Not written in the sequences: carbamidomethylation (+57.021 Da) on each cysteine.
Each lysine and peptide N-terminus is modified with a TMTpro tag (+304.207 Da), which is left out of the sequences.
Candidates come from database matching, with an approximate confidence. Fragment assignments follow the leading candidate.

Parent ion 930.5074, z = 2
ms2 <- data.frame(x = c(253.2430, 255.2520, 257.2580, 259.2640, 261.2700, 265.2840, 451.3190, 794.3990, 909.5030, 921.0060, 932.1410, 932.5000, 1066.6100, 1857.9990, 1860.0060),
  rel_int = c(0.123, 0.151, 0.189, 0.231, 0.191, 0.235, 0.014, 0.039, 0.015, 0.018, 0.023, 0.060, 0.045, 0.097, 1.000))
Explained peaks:
ion	m/z
y(1) +K	451.3190
y(6)	1066.6100
b(4)	794.3990
p	1860.0060
Interpretation: TICDPEEFLK
Reliability: 0.60
Close rivals: -

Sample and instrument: The sample was taken from Cricetulus griseus. Experimental condition: run type: fraction series; strain: CHO-K1 GS; material: cells; extract: tryptic peptides, high pH reversed-phase fraction; fraction: fraction 2. Peptides were generated by digestion with trypsin. What were the spectra measured on? timsTOF Pro.